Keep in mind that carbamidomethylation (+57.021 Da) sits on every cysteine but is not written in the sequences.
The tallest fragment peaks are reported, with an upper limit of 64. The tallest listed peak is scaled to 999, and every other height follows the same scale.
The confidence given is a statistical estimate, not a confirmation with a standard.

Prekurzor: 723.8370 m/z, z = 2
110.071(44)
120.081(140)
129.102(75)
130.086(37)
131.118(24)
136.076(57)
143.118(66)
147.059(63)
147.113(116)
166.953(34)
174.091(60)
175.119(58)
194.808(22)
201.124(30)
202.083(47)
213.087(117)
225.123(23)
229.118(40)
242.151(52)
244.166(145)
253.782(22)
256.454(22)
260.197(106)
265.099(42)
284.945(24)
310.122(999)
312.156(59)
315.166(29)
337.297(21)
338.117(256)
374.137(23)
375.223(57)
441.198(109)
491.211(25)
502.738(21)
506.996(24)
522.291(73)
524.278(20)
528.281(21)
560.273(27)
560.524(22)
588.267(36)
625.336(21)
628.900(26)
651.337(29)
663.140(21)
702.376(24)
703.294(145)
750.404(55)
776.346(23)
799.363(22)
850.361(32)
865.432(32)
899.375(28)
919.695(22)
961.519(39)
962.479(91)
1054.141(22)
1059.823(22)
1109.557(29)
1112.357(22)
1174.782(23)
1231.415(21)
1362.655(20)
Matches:
1) [+43.0058]-MYFPDVEFDIK (firm)
Precursor mass error: +4.0 ppm
Matched intensity: 68%
Cleavages seen: 9 of 10
Protein match: Neuroblast differentiation-associated protein AHNAK (AHNAK, Q09666)
Protein's organism: Homo sapiens
Neutral mass: 1445.659 Da
Stretches of unproven order: M1-Y2
Fragment ions:
ion	m/z
Imm-F	120.081
y1-H2O	129.102
y1-NH3	130.086
Imm-Y	136.076
a1	147.059
y1	147.113
int VE-CO	201.124
int PD	213.087
int VE	229.118
y2	260.197
a2	310.122
int PDV	312.156
b2	338.117
y3	375.223
int PDVE	441.198
int DVEF	491.211
y4	522.291
int PDVEF	588.267
y5	651.337
int PDVEFD	703.294
y6	750.404
y7	865.432
y8	962.479
y9	1109.557

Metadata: Biological source: Homo sapiens. Conditions of this sample: clinical group: histologically normal; time: adult; material: CD4+ T cells; extract: SDS-PAGE gel protein fractionation; method: gel fractionation, LTQ Orbitrap Velos; fraction: 41. Proteins were digested with trypsin. Method used for fragmentation: HCD.